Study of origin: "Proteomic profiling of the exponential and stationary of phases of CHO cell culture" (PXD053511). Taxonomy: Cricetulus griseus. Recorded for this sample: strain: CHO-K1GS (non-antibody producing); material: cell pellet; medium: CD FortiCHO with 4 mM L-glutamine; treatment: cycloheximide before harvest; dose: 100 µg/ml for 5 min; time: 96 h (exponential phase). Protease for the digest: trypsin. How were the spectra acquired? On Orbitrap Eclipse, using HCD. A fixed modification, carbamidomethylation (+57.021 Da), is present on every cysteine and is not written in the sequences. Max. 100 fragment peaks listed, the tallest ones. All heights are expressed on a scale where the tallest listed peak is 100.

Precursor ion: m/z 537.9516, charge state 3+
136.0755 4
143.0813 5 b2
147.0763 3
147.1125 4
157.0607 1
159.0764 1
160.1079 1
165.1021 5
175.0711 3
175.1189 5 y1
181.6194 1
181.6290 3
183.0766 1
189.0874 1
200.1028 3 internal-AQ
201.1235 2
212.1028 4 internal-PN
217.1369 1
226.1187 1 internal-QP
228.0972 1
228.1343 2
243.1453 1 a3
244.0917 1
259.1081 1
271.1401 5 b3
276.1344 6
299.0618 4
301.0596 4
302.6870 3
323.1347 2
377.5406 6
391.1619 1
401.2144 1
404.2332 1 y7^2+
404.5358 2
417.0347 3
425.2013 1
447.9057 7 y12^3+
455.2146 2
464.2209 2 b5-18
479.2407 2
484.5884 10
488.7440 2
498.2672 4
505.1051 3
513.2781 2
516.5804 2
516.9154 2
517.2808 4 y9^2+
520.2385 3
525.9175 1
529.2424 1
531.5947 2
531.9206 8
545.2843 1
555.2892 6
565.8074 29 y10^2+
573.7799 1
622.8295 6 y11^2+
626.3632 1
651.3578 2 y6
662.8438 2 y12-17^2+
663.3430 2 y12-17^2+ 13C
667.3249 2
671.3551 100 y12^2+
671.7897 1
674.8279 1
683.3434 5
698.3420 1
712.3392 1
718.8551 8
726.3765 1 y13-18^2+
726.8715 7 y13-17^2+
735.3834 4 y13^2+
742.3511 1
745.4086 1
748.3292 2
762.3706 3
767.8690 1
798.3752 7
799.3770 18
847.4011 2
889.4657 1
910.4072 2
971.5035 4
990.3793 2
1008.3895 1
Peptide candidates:
1. AAQPNPPERPGPPQR	99%
Modified residues: none
Calculated monoisotopic mass: 1610.8277 Da
Share of listed intensity explained: 50%
Cleavages seen: 8 of 14
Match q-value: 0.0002